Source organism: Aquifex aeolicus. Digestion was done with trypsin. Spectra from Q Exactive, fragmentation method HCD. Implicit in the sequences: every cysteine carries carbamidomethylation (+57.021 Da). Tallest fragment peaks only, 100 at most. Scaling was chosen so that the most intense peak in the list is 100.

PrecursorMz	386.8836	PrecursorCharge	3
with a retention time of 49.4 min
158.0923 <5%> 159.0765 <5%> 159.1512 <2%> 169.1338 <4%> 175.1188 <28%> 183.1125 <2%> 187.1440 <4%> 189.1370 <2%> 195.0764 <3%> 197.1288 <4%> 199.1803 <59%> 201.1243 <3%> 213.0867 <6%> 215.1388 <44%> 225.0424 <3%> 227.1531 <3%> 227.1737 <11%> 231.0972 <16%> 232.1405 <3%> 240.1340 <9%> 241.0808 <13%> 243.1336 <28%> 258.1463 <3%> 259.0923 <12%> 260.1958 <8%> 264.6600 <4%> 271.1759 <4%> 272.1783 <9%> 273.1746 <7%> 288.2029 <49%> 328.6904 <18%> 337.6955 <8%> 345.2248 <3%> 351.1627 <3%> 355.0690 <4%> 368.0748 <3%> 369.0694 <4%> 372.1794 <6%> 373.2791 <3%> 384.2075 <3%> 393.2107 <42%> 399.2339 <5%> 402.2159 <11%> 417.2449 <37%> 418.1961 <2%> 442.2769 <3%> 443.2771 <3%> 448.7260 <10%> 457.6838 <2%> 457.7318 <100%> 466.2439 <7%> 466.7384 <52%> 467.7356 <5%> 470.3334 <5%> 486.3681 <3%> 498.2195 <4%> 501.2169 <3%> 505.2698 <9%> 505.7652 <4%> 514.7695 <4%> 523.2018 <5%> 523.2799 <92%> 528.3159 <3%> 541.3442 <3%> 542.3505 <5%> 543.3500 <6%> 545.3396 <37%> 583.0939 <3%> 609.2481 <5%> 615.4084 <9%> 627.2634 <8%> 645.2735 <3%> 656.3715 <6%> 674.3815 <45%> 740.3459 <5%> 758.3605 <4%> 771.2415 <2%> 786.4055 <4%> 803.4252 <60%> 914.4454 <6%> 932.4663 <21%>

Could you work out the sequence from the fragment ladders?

Given a precursor m/z of 386.8836 and a charge of 3+, the neutral mass equals 1157.629 Da.

y fragments, read from the C-terminus, starting with one water and one proton (19.018):
y1 175.1188: +156.1010 = R
y2 288.2029: +113.0841 = L/I
y3 417.2449: +129.0420 = E
y4 545.3396: +128.0947 = K
y5 674.3815: +129.0419 = E
y6 803.4252: +129.0437 = E
y7 932.4663: +129.0411 = E
Last y ion to MH+: 226.17 = maybe L/I + L/I

So far the sequence reads (226.17 Da)EEEKELR, with masses in place of the unread parts. Each L may be isoleucine.

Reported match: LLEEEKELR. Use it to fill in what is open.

226.17 Da is LL, whose residues add up to 226.168.
The peptide's calculated mass is 1157.629 Da.

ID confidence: confident
Marked peaks: 158.09 [y1-NH3]; 175.12 [y1]; 199.18 [a2]; 215.14 [internal LE-CO]; 227.17 [b2]; 231.10 [internal EE-CO]; 240.13 [internal EK-H2O]; 241.08 [internal EE-H2O]; 243.13 [internal LE]; 258.15 [internal EK]; 259.09 [internal EE]; 264.66 [y4-NH3^2+]; 271.18 [y2-NH3]; 273.17 [y4^2+]; 288.20 [y2]; 328.69 [y5-H2O^2+]; 337.70 [y5^2+]; 372.18 [internal LEE]; 393.21 [y6-H2O^2+]; 399.23 [y3-H2O]; 402.22 [y6^2+]; 417.24 [y3]; 457.73 [y7-H2O^2+]; 466.74 [y7^2+]; 501.22 [internal LEEE]; 514.77 [y8-NH3^2+]; 523.28 [y8^2+]; 528.32 [y4-NH3]; 545.34 [y4]; 656.37 [y5-H2O]; 674.38 [y5]; 786.41 [y6-NH3]; 803.43 [y6]; 932.47 [y7]